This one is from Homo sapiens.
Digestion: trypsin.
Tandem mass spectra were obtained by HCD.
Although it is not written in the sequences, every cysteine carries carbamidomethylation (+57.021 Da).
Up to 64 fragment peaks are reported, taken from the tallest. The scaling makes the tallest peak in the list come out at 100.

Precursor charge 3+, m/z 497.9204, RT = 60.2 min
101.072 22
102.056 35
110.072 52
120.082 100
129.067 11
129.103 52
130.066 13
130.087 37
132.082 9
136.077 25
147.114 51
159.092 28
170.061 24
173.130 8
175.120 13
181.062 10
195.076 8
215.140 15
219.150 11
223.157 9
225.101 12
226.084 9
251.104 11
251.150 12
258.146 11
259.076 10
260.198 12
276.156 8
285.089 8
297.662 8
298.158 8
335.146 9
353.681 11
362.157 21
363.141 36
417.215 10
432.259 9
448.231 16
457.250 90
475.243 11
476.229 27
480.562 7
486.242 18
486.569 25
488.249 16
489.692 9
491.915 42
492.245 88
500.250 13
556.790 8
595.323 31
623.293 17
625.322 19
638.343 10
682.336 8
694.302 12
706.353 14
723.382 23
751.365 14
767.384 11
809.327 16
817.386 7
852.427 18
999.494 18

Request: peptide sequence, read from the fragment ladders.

From precursor m/z 497.9204 and charge 3+, the neutral mass comes to 1490.739 Da.

y ladder as read from the C-terminus, with water plus a proton (19.018) as the base:
y1 147.114: +128.096 = K
y2 276.156: +129.042 = E
y3 432.259: +156.103 = R
y4 595.323: +163.064 = Y
y5 723.382: +128.059 = Q
y6 852.427: +129.045 = E
y7 999.494: +147.067 = F
From the end of the y ladder to the whole peptide (MH+): 492.25 = a stretch of undetermined residues

Reading, N- to C-terminus: {492.25}FEQYREK (unresolved stretches are given as masses).

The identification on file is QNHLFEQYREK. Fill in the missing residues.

The gap of 492.25 is QNHL, calculated 492.244.
The peptide's calculated mass is 1490.727 Da.

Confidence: 99%
Peak annotations:
a1: 101.072
Imm-E: 102.056
Imm-H: 110.072
Imm-F: 120.082
y1-18: 129.103
y1-17: 130.087
Imm-Y: 136.077
y1: 147.114
HL-28 internal: 223.157
b2-18: 225.101
b2-17: 226.084
HL internal: 251.150
y2-18: 258.146
y2: 276.156
y5-17^2: 353.681
b3-18: 362.157
b3-17: 363.141
y9^3: 417.215
y3: 432.259
QYR internal: 448.231
b4-18: 475.243
b4-17: 476.229
precursor-18^3: 491.915
precursor-17^3: 492.245
y7^2: 500.250
y8^2: 556.790
y4: 595.323
b5-17: 623.293
y9^2: 625.322
y5-17: 706.353
y5: 723.382
y6: 852.427
y7: 999.494